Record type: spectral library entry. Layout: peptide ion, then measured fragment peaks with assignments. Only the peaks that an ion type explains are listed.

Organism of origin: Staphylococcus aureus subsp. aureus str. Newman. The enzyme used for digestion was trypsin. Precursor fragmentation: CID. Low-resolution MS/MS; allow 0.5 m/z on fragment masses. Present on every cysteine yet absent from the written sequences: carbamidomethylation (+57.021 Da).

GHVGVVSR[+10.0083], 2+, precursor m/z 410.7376
[
178.1; 10 "b2-NH3"
185.1; 15 "y1"
195.1; 48 "b2"
266.2; 2 "a3"
272.2; 4 "y2"
276.1; 6 "b3-H2O"
294.2; 48 "b3"
351.3; 4 "b4"
371.3; 11 "y3"
382.3; 7 "y7++"
401.6; 27 "prec-H2O++"
422.3; 2 "a5"
450.2; 9 "b5"
470.4; 5 "y4"
527.4; 100 "y5"
528.3; 2 "y5 iso1"
549.3; 4 "b6"
626.5; 92 "y6"
]
ID confidence: 99%

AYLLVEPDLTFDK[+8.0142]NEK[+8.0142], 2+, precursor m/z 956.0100
[
348.1; 9 "b3"
461.3; 9 "b4"
534.3; 8 "y4"
560.3; 13 "b5"
667.4; 7 "y11-H2O++"
689.4; 11 "b6"
782.6; 16 "y13++"
796.5; 7 "y6"
838.9; 9 "y14++"
920.7; 16 "y15++"
1010.4; 13 "y8"
1222.7; 100 "y10"
1223.7; 14 "y10 iso1"
1351.7; 52 "y11"
1352.7; 10 "y11 iso1"
1450.8; 26 "y12"
1451.8; 7 "y12 iso1"
1563.9; 10 "y13"
]
ID confidence: 99%

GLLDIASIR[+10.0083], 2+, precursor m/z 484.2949
[
143.2; 4 "a2"
171.1; 9 "b2"
185.2; 3 "y1"
284.2; 14 "b3"
298.2; 6 "y2"
381.3; 2 "b4-H2O"
385.3; 43 "y3"
399.3; 70 "b4"
456.4; 100 "y4"
475.3; 23 "prec-H2O++"
494.4; 6 "b5-H2O"
512.3; 55 "b5"
555.5; 4 "a6"
565.5; 3 "b6-H2O"
569.4; 33 "y5"
583.4; 33 "b6"
670.5; 7 "b7"
684.5; 73 "y6"
783.4; 5 "b8"
797.6; 55 "y7"
]
ID confidence: 99%